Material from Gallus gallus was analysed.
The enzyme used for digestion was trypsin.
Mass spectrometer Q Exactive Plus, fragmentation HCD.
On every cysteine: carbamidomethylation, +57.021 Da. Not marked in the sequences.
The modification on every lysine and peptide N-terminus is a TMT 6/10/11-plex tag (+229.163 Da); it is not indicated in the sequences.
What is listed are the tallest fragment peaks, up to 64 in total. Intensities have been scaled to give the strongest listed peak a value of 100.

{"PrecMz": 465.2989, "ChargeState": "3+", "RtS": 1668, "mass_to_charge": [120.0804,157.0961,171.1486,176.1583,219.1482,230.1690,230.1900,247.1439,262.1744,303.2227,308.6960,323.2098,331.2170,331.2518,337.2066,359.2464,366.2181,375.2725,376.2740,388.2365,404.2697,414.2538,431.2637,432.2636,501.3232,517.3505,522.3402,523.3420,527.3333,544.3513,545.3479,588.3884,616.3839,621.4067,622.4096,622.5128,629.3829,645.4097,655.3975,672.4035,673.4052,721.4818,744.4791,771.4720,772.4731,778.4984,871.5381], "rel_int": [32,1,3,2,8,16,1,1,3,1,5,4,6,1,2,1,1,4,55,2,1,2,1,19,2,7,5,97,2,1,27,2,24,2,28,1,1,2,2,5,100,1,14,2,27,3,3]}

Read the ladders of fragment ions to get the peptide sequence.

Precursor record: m/z 465.2989 | charge 3+ | neutral mass 1392.875 Da.

y series, reading in from the C-terminus, initial value water plus a proton (19.018):
y1 376.2740: +357.2562 = K(+229.16)
y2 523.3420: +147.0680 = F
y3 622.4096: +99.0676 = V
y4 721.4818: +99.0722 = V
y5 778.4984: +57.0166 = G
From the last y ion to the whole peptide (MH+): 615.38 = a gap, not read here

For the b series, read from the N-terminus and start from a proton (1.007):
b1 331.2170: +330.2097 = T with the terminal +229.16
b2 432.2636: +101.0466 = T
b3 545.3479: +113.0843 = L/I
b4 616.3839: +71.0360 = A
b5 673.4052: +57.0213 = G
b6 772.4731: +99.0679 = V
b7 871.5381: +99.0650 = V
MH+ less water exceeds the last b ion by 504.33, corresponding to a gap consistent with F + K(+229.16)

The peptide TTIAGVVFK is the match, with a theoretical mass of 1392.875 Da. Caveat: nothing in these steps tells L from I.

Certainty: confident
Fragment ions:
- 673.4052: b5
- 523.3420: y2
- 376.2740: y1
- 120.0804: immonium F
- 622.4096: y3
- 772.4731: b6
- 545.3479: b3
- 616.3839: b4
- 432.2636: b2
- 230.1690: intact tag
- 744.4791: a6
- 219.1482: internal VF-CO
- 517.3505: a3
- 331.2170: b1
- 262.1744: y2^2
- 778.4984: y5
- 871.5381: b7
- 645.4097: a5
- 527.3333: b3-H2O
- 414.2538: b2-H2O
- 655.3975: b5-H2O
- 588.3884: a4
- 303.2227: a1
- 359.2464: y1-NH3
- 157.0961: internal GV
- 247.1439: internal VF
- 404.2697: a2
- 721.4818: y4